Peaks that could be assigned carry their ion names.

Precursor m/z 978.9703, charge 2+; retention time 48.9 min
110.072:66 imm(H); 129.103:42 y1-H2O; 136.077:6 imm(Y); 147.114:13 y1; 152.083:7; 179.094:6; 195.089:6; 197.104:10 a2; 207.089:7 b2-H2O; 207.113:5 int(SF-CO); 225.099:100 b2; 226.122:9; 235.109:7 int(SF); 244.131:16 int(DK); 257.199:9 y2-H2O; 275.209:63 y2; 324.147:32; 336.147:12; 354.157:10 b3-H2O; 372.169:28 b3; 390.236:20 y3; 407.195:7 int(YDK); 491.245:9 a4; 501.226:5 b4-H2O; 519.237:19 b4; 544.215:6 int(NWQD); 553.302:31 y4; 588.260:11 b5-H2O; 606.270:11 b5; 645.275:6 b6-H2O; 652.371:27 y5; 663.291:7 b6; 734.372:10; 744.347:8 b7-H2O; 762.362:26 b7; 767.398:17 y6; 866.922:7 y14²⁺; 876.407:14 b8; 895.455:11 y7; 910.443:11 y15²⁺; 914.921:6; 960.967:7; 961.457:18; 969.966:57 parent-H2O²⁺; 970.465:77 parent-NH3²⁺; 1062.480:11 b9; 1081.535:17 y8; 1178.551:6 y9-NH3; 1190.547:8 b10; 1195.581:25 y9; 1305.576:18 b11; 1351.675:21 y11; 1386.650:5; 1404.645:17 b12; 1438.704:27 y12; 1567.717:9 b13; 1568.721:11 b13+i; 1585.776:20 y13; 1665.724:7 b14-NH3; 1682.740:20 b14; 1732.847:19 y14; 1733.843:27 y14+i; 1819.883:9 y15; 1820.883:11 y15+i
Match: HSFFSGVNWQDVYDKK (very strong, 99%)
PTMs: none; Share of listed intensity explained: 90%; Protein's organism: Homo sapiens; Residues whose order the peaks leave open: none

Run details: The sample was prepared from Homo sapiens. Peptides were produced with trypsin as the protease. The fragments were produced by HCD.